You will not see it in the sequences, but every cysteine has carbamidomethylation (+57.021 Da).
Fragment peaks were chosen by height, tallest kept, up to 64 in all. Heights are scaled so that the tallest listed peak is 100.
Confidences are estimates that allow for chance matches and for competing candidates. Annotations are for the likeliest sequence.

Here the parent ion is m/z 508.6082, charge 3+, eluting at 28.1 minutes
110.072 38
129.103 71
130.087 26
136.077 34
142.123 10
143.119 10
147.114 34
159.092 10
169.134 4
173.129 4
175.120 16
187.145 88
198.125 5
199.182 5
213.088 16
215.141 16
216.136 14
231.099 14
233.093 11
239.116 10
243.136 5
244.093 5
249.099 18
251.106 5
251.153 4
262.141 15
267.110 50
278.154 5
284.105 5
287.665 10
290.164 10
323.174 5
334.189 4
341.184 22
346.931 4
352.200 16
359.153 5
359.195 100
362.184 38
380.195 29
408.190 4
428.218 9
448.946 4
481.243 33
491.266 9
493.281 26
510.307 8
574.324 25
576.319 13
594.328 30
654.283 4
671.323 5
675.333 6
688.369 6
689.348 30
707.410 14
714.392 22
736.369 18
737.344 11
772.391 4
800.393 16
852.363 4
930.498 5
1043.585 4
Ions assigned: y1 +K 147.11, y2 +D 262.14, y3 +P 359.20, y5 +SK 574.32, y5++ 287.67, y6 +D 689.35, y8 +LQ 930.50, y9 +L 1043.59, b2 +TI 215.14, b3 +H 352.20, b4 +E 481.24, b5 +L 594.33, b6 +L 707.41, y1-H2O 129.10, y1-NH3 130.09, y3-H2O 341.18, y7-NH3 800.39, b3-H2O 334.19, b5-H2O 576.32, a2 187.15, internal SK-H2O 198.13, internal PD 213.09, internal SK 216.14, internal HE-CO 239.12, internal EL 243.14, internal QD 244.09, internal HE-H2O 249.10, internal IH 251.15, internal HE 267.11, internal IHE-H2O 362.18, internal IHE 380.20, internal DSKP 428.22, internal IHEL 493.28, H immonium 110.07
Match: TIHELLQDSKPDK 0.99
Modified residues: none
Elemental formula: C66H110N18O23
Calculated mass: 1522.7991 Da
Error: +2.4 ppm
Intensity explained: 76%
Observed mass: 1522.803 Da
Stretches of unproven order: T1-I2, S9-K10

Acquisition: Organism: Homo sapiens. Precursors were fragmented using HCD.